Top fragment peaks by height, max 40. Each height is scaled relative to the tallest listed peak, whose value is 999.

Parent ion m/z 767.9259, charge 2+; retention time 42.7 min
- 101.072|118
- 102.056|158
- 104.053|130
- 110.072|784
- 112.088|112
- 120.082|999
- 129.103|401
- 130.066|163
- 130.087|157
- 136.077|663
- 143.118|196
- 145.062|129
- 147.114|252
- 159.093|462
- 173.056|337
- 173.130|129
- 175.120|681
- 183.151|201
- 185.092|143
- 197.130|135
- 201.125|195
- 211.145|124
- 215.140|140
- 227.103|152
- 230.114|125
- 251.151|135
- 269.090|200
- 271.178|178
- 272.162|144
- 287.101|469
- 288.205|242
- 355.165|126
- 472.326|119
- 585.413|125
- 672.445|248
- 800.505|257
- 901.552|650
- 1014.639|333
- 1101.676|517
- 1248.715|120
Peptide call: DGNFSLTQSLAILR
How sure: 99%
Modified residues: none
Molecular formula: C67H111N19O22
Theoretical neutral mass: 1533.8151 Da
Explained intensity: 60%
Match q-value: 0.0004
Measured neutral mass: 1533.837 Da
Order not fixed by the main ion series: D1-G2, A11-I12
Identified fragments:
m/z 175.120: y1
m/z 288.205: y2
m/z 472.326: y4
m/z 585.413: y5
m/z 672.445: y6
m/z 800.505: y7
m/z 901.552: y8
m/z 1014.639: y9
m/z 1101.676: y10
m/z 173.056: b2
m/z 287.101: b3
m/z 271.178: y2-NH3
m/z 269.090: b3-H2O
m/z 145.062: a2
m/z 173.130: int(SL-CO)
m/z 197.130: int(LT-H2O)
m/z 201.125: int(SL)
m/z 215.140: int(LT)
m/z 230.114: int(TQ)
m/z 272.162: int(SLA)
m/z 101.072: Imm-Q
m/z 112.088: Imm-R-NH3
m/z 120.082: Imm-F

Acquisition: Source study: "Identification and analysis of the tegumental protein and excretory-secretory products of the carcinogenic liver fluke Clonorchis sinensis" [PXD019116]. The study's record names Rattus norvegicus and Clonorchis sinensis. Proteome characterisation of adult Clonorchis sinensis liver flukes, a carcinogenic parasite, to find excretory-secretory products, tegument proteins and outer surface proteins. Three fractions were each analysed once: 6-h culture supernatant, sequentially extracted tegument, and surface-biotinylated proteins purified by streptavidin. Experimental condition: time: adult stage. Protease for the digest: trypsin. Acquired on LTQ Orbitrap Elite.